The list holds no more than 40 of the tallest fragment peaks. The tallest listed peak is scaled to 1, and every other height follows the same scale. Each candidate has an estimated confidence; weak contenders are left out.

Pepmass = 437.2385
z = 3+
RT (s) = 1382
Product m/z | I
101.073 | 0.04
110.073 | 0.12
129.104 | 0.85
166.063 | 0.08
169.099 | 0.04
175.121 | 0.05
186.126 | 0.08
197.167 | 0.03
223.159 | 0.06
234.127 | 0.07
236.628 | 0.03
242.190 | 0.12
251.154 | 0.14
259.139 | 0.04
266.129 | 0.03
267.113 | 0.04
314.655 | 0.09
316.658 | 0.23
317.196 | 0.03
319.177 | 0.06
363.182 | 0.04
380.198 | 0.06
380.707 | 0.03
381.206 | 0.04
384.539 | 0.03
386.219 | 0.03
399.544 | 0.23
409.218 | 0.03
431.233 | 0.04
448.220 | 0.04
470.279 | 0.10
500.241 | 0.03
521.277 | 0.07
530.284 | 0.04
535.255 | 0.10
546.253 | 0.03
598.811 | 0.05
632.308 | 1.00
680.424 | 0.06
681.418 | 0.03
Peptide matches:
1) LHELK[Carbamidomethyl]PSEGSR, probability 0.75
Neutral mass: 1308.694 Da
Identified fragments: 175.121 y(1) | 319.177 y(3) | 448.220 y(4) | 535.255 y(5) | 632.308 y(6) | 316.658 y(6)^2 | 409.218 y(7)^2 | 530.284 y(9)^2 | 598.811 y(10)^2 | 399.544 y(10)^3 | 251.154 b(2) | 380.198 b(3) | 521.277 y(9)-18^2 | 223.159 a(2) | 431.233 parent-18^3 | 267.113 internal-HE | 110.073 imm. H

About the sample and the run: The sample: material: bacterial cells; medium: meat simulation medium; time: exponential growth phase. The proteins had been digested by trypsin. Run on Q Exactive HF-X, fragmented with HCD.